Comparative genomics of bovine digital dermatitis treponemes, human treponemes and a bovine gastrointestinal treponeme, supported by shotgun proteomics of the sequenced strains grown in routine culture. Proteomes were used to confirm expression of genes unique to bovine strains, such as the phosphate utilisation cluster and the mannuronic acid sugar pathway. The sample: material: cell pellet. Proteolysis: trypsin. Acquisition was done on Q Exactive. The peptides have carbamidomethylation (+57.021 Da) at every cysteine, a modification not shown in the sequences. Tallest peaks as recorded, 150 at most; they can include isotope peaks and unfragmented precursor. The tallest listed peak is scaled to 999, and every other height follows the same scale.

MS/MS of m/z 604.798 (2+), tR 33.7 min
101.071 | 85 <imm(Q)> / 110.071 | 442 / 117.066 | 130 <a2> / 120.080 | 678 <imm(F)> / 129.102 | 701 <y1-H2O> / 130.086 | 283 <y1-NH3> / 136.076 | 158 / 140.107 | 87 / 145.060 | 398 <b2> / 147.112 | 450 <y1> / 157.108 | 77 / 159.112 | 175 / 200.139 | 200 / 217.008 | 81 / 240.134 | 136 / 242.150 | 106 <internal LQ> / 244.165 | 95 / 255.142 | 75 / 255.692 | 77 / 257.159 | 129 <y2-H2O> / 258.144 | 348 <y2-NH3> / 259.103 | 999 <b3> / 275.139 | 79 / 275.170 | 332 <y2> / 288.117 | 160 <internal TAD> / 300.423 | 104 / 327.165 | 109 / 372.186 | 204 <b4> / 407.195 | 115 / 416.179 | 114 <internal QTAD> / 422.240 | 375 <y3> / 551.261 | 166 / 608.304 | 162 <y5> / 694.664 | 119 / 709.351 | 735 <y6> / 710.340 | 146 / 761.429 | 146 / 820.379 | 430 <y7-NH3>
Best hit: SGNLQTADFQK - 0.99
Share of listed intensity explained: 72%; Cleavages seen: 8 of 10; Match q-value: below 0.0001; Protein: Replicative DNA helicase (HMPREF9195_01980, A0AA87NQX1); Protein positions: 271-281; Precursor neutral mass: 1207.581 Da; Order taken from the database: S1-G2, A7-D8